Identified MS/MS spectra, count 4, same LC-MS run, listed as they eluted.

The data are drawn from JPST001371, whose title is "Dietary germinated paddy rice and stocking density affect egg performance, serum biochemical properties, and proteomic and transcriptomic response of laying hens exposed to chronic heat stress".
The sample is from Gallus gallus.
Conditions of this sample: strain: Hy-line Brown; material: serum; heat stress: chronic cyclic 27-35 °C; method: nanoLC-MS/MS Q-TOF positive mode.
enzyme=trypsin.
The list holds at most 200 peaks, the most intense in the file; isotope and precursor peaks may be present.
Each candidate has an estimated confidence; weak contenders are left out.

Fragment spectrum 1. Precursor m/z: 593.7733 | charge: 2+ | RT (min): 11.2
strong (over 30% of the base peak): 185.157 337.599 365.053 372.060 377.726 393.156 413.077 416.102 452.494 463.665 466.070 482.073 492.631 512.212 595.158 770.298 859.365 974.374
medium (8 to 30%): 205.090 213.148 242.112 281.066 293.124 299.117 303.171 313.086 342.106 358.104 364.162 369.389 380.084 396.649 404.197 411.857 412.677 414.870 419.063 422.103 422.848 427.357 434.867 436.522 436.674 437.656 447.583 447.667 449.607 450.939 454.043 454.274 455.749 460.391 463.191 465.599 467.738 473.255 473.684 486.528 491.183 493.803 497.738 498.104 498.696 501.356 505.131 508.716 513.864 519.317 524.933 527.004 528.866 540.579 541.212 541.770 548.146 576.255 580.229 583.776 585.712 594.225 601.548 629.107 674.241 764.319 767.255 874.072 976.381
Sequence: LVDGPNQC(cam)AGR
Estimated probability: 90%
Labelled peaks: 303.171: y_3; 393.156: y_7-NH3 2+; 463.191: y_4; 859.365: y_8; 974.374: y_9

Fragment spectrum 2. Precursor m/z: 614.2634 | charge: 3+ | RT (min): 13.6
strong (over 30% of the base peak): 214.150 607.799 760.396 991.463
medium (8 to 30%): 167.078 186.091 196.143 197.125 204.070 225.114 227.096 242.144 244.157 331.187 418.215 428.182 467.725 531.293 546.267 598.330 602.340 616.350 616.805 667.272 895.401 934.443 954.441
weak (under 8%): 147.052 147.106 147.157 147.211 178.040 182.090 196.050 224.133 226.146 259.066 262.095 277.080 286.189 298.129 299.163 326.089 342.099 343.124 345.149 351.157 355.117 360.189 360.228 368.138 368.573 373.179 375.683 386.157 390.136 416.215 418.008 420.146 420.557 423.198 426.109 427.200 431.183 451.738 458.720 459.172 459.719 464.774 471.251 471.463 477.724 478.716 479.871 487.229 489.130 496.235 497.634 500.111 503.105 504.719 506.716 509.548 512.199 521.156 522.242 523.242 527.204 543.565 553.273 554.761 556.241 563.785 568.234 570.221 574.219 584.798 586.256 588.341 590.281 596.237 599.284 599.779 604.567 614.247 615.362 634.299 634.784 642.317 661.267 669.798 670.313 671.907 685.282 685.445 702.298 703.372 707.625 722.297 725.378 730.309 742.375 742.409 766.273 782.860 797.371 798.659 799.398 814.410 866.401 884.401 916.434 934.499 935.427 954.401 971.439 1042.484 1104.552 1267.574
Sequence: EM(ox)PEAPQFPDHPSQSK
Estimated probability: 90%
Labelled peaks: 147.106: y_1; 225.114: y_4 2+; 259.066: b_2-H2O; 277.080: b_2; 522.242: y_14 3+; 546.267: y_5; 574.219: b_5; 634.299: y_11 2+; 669.798: y_12 2+; 782.860: y_14 2+; 895.401: y_8; 1042.484: y_9; 1267.574: y_11

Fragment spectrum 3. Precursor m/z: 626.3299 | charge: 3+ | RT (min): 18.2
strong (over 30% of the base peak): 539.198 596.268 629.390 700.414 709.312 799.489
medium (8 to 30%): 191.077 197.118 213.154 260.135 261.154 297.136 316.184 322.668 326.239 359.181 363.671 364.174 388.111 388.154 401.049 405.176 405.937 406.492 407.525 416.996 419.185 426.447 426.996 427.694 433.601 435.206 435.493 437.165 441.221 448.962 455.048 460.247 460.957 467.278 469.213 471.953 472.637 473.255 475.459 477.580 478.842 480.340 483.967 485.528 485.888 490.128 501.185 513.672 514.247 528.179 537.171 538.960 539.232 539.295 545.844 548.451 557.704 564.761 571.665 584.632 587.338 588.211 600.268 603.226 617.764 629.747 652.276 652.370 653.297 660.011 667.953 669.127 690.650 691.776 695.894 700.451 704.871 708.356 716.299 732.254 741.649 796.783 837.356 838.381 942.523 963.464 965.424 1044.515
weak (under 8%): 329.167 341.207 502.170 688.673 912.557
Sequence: ADHSALGGQQLVLLVNNK
Estimated probability: 90%
Labelled peaks: 261.154: y_2; 419.185: b_9 2+; 587.338: y_5; 652.276: b_7; 700.414: y_6; 709.312: b_8; 799.489: y_7; 837.356: b_9; 912.557: y_8; 965.424: b_10

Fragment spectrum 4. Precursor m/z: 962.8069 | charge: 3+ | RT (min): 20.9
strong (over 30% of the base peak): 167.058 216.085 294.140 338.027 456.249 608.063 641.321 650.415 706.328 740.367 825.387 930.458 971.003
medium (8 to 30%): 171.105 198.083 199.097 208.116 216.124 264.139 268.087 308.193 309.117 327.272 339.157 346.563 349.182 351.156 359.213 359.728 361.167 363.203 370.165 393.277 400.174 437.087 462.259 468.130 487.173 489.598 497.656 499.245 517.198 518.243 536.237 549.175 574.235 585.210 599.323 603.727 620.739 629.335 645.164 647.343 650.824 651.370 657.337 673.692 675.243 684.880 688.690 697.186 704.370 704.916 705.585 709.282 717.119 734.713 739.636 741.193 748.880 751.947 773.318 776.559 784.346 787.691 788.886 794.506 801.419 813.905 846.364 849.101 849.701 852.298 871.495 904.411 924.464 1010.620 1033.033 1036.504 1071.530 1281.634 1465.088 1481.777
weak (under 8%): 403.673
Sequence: GNVEVSVM(ox)NPGPPIPTPLFVTMHPPSR
Estimated probability: 90%
Labelled peaks: 171.105: y_3-H2O 2+; 359.213: y_3; 400.174: b_4; 456.249: y_4; 499.245: b_5; 641.321: y_11 2+; 706.328: y_6-H2O; 740.367: y_13 2+; 825.387: y_7; 924.464: y_8; 971.003: y_18 2+; 1071.530: y_9; 1281.634: y_11